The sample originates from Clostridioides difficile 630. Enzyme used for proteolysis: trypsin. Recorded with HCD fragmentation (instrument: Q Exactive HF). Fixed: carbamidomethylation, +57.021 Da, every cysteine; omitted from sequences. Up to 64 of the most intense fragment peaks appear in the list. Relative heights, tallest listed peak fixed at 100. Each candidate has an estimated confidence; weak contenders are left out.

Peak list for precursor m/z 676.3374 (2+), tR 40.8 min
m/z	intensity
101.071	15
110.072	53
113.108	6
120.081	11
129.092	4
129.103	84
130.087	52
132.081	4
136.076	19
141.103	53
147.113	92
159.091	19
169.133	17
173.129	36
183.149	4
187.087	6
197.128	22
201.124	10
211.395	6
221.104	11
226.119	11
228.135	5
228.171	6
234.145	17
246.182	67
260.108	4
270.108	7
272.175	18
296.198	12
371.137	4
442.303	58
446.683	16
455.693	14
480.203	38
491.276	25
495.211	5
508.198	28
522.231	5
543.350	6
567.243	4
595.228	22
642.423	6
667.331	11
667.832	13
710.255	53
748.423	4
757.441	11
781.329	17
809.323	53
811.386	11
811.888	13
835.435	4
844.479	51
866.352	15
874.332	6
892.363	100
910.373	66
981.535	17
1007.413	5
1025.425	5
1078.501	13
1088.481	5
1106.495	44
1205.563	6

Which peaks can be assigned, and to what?
| m/z | ion |
|---|---|
| 147.113 | y1 |
| 246.182 | y2 |
| 442.303 | y4 |
| 543.350 | y5 |
| 642.423 | y6 |
| 757.441 | y7 |
| 844.479 | y8 |
| 981.535 | y9 |
| 491.276 | y9^2 |
| 371.137 | b3 |
| 508.198 | b4 |
| 595.228 | b5 |
| 710.255 | b6 |
| 809.323 | b7 |
| 910.373 | b8 |
| 455.693 | b8^2 |
| 1106.495 | b10 |
| 1205.563 | b11 |
| 129.103 | y1-18 |
| 130.087 | y1-17 |
| 228.171 | y2-18 |
| 892.363 | b8-18 |
| 446.683 | b8-18^2 |
| 495.211 | b9-18^2 |
| 1088.481 | b10-18 |
| 480.203 | a4 |
| 781.329 | a7 |
| 1078.501 | a10 |
| 667.331 | prec-18^2 |
| 667.832 | prec-17^2 |
| 169.133 | PV-28 internal |
| 173.129 | VT-28 internal |
| 197.128 | PV internal |
| 201.124 | VT internal |
| 260.108 | MQ internal |
| 296.198 | PVV internal |
| 101.071 | Imm-Q |
| 110.072 | Imm-H |

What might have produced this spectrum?
(-17.03)-QMQHSDVTPVVK (0.99)

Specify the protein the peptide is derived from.
Ferredoxin (CD630_02950, Q18D37), residues 182 to 193.

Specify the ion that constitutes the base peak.
m/z: 892.363 | Ion: b8-18 | Description: the first 8 residues (QMQHSDVT), charge 1+ after loss of water